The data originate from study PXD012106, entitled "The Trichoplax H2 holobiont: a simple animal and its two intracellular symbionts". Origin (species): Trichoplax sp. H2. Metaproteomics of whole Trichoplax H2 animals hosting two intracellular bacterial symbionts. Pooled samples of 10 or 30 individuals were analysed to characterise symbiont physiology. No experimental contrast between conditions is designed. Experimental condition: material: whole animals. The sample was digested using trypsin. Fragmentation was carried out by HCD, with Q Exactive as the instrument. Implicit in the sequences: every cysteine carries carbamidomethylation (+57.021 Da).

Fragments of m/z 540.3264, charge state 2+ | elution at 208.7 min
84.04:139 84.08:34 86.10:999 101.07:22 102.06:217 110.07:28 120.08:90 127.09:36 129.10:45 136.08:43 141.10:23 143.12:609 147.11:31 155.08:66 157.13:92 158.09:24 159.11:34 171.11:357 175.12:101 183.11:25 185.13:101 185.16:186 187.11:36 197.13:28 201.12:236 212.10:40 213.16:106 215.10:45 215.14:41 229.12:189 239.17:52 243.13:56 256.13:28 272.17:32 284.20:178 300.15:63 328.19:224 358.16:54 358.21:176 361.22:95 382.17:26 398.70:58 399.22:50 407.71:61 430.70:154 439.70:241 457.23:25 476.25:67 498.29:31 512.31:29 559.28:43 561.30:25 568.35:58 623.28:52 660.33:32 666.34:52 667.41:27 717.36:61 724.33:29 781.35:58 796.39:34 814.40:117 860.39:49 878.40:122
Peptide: LALDVPIPNK (prob. 0.99)
Modified residues: none
Monoisotopic mass: 1078.6386 Da
Precursor mass error: -0.4 ppm
Bond coverage: 5 of 9
Fragment matches:
84.04 139 ?
84.08 34 imm. K-NH3
86.10 999 imm. L/I
101.07 22 ?
102.06 217 ?
110.07 28 ?
120.08 90 ?
127.09 36 ?
129.10 45 y1-H2O
136.08 43 ?
141.10 23 ?
143.12 609 ?
147.11 31 y1
155.08 66 ?
157.13 92 a2
158.09 24 ?
159.11 34 ?
171.11 357 ?
175.12 101 ?
183.11 25 ?
185.13 101 b2
185.16 186 ?
187.11 36 ?
197.13 28 ?
201.12 236 ?
212.10 40 ?
213.16 106 ?
215.10 45 ?
215.14 41 ?
229.12 189 ?
239.17 52 ?
243.13 56 ?
256.13 28 ?
272.17 32 ?
284.20 178 ?
300.15 63 ALD internal
328.19 224 LDV internal
358.16 54 ?
358.21 176 y3
361.22 95 ?
382.17 26 ?
398.70 58 ?
399.22 50 ALDV internal
407.71 61 ?
430.70 154 ?
439.70 241 ?
457.23 25 ?
476.25 67 ?
498.29 31 ?
512.31 29 b5
559.28 43 ?
561.30 25 ?
568.35 58 y5
623.28 52 ?
660.33 32 ?
666.34 52 ?
667.41 27 y6
717.36 61 ?
724.33 29 ?
781.35 58 ?
796.39 34 ?
814.40 117 ?
860.39 49 ?
878.40 122 ?
Another precursor seems to contribute: AVLVDLEPGTM(+15.99)DSVR (3+), giving 171.11 = b2, 175.12 = y1, 284.20 = b3, 361.22 = y3, 476.25 = y4, 498.29 = b5, 623.28 = y5, 724.33 = y6, 781.35 = y7, 878.40 = y8